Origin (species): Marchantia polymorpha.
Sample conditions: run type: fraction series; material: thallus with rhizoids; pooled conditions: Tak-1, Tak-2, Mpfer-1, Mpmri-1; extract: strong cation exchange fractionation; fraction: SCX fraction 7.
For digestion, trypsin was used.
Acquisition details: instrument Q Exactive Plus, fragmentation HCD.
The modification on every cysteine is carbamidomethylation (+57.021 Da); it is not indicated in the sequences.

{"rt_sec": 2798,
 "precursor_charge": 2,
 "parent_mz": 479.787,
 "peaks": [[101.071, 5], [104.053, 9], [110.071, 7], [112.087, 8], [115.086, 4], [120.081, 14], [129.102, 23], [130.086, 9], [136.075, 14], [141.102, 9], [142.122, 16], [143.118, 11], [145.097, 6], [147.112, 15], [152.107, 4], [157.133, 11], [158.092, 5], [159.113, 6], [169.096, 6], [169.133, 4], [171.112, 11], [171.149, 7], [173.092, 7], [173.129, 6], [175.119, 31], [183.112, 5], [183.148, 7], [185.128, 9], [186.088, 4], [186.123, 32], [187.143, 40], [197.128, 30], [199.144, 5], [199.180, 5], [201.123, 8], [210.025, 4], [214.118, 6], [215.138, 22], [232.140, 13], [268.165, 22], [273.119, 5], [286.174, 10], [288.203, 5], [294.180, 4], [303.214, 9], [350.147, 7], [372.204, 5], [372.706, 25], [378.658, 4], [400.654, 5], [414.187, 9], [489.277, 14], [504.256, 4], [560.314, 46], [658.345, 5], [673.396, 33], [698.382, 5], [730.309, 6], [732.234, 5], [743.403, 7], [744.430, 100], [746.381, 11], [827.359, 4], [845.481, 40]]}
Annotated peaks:
175.119: y1
288.203: y2
489.277: y4
560.314: y5
673.396: y6
744.430: y7
845.481: y8
215.138: b2
286.174: b3
158.092: y1-NH3
197.128: b2-H2O
268.165: b3-H2O
187.143: a2
145.097: int. TA-CO
157.133: int. AL-CO
173.092: int. TA
173.129: int. SI-CO
183.112: int. SI-H2O
185.128: int. AL
186.088: int. AN
201.123: int. SI
273.119: int. ANS
112.087: immonium R-NH3
Best hit: ITALANSIR
ID confidence: firm
Lower-ranked matches: n/a
Modified residues: none | Intensity explained: 56% | Bonds covered: 7 of 8 | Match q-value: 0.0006 | Measured neutral mass: 957.559 Da